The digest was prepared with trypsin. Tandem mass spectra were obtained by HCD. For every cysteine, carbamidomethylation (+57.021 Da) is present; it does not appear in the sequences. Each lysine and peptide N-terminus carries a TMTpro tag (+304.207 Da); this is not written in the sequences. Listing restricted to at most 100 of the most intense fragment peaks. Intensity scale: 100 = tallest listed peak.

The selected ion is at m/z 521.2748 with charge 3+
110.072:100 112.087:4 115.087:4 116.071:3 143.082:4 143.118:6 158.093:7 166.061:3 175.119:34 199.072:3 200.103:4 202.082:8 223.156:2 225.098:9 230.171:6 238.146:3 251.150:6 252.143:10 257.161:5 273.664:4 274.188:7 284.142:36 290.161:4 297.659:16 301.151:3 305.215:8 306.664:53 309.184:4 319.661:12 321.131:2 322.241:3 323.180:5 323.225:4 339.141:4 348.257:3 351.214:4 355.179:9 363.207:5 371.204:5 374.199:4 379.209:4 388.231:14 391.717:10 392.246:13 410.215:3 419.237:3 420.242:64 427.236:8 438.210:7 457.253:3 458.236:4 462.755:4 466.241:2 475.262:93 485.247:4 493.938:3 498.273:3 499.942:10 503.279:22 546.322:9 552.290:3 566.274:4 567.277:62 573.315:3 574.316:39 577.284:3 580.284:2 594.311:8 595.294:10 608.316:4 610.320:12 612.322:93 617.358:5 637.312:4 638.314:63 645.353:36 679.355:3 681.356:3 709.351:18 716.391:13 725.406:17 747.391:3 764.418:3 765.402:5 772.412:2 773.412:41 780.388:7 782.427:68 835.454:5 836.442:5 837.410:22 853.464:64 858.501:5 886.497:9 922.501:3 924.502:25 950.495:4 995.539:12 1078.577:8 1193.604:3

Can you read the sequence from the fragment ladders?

The uncharged mass of the precursor at m/z 521.2748 (3+) is 1560.803 Da.

y-ion ladder, read starting at the C-terminus, from H2O plus a proton (19.018):
y1 175.119: +156.101 = R
y2 274.188: +99.069 = V
y3 388.231: +114.043 = N
y4 475.262: +87.031 = S
y5 612.322: +137.060 = H
y6 725.406: +113.084 = L/I
y7 782.427: +57.021 = G
y8 853.464: +71.037 = A
y9 924.502: +71.038 = A
y10 995.539: +71.037 = A
Mass difference, last y ion to MH+: 566.27 = a gap consistent with D + M(+15.99), or M + M, after taking off the terminal +304.21

b series, read from the N-terminus, starting from a proton (1.007):
b1 420.242: +419.235 = D with the terminal +304.21
b2 567.277: +147.035 = M(+15.99)
b3 638.314: +71.037 = A
b4 709.351: +71.037 = A
b5 780.388: +71.037 = A
b6 837.410: +57.022 = G
b7 950.495: +113.085 = L/I

Assigned peptide DM(ox)AAAGLHSNVR, theoretical mass 1560.800 Da. Telling L from I takes more than these masses.

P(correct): 99%
Assigned peaks: 110.072 = imm H; 112.087 = imm R-NH3; 115.087 = int(AA-CO); 143.082 = int(AA); 158.093 = y1-NH3; 175.119 = y1; 200.103 = int(AAG); 202.082 = int(SN); 223.156 = int(LH-CO); 225.098 = int(HS); 251.150 = int(LH); 257.161 = y2-NH3; 274.188 = y2; 297.659 = y5-H2O²⁺; 301.151 = int(SNV); 305.215 = cleaved tag; 306.664 = y5²⁺; 321.131 = int(HSN-H2O); 339.141 = int(HSN); 363.207 = y6²⁺; 371.204 = y3-NH3; 379.209 = int(AGLH); 388.231 = y3; 391.717 = y7²⁺; 392.246 = a1; 420.242 = b1; 427.236 = y8²⁺; 438.210 = int(HSNV); 457.253 = y4-H2O; 458.236 = y4-NH3; 462.755 = y9²⁺; 475.262 = y4; 498.273 = y10²⁺; 499.942 = prec-CH4SO³⁺; 503.279 = b2-CH4SO; 567.277 = b2; 574.316 = b3-CH4SO; 594.311 = y5-H2O; 595.294 = y5-NH3; 610.320 = a3; 612.322 = y5; 638.314 = b3; 645.353 = b4-CH4SO; 681.356 = a4; 709.351 = b4; 716.391 = b5-CH4SO; 725.406 = y6; 764.418 = y7-H2O; 765.402 = y7-NH3; 773.412 = b6-CH4SO; 780.388 = b5; 782.427 = y7; 835.454 = y8-H2O; 836.442 = y8-NH3; 837.410 = b6; 853.464 = y8; 886.497 = b7-CH4SO; 922.501 = a7; 924.502 = y9; 950.495 = b7; 995.539 = y10; 1078.577 = y11-CH4SO